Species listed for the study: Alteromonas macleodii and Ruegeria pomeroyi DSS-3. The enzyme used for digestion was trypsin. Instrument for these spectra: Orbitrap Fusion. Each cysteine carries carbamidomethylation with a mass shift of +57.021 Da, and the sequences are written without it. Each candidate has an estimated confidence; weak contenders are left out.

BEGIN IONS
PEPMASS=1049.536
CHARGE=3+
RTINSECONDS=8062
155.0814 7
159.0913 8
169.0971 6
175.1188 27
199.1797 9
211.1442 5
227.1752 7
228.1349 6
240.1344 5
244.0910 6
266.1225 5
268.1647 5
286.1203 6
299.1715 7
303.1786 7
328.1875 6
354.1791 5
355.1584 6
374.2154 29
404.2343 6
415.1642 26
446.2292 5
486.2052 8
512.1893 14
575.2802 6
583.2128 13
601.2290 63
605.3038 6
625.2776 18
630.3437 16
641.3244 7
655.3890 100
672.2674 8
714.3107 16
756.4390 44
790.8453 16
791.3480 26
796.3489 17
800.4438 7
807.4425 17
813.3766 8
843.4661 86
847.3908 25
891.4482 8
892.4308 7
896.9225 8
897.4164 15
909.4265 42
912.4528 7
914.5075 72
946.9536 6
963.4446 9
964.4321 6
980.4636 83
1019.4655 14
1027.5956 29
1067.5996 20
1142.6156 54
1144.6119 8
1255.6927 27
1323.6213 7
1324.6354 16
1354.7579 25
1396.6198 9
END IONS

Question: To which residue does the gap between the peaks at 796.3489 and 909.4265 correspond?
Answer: gap=113.0776; residue=leucine or isoleucine (L/I); residue mass=113.0841

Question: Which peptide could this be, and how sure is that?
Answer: MDHQIGNIAPGMEADLVVLDLASTPAIAQR, 99%

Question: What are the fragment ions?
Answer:
PG internal 155.0814
AP internal 169.0971
y(1) 175.1188
NI internal 228.1349
PGM internal 286.1203
QIG internal 299.1715
y(2) 303.1786
DLV internal 328.1875
y(3) 374.2154
PGME internal 415.1642
PGMEA internal 486.2052
b(4) 512.1893
PGMEAD internal 601.2290
b(5) 625.2776
y(6) 655.3890
y(7) 756.4390
b(15)++ 790.8453
b(15)++ 13C 791.3480
b(7) 796.3489
y(8) 843.4661
b(16)++ 847.3908
b(17)++ 896.9225
b(17)++ 13C 897.4164
b(8) 909.4265
y(9) 914.5075
b(9)-NH3 963.4446
b(9) 980.4636
y(10) 1027.5956
y(11) 1142.6156
y(12) 1255.6927
y(13) 1354.7579

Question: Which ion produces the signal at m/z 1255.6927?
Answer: The ion y(12) accounts for m/z 1255.6927: the last 12 residues (LDLASTPAIAQR), charge 1+.

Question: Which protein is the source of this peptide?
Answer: Guanine deaminase (SPO2956, Q5LP92, Ruegeria pomeroyi), residues 365 to 394.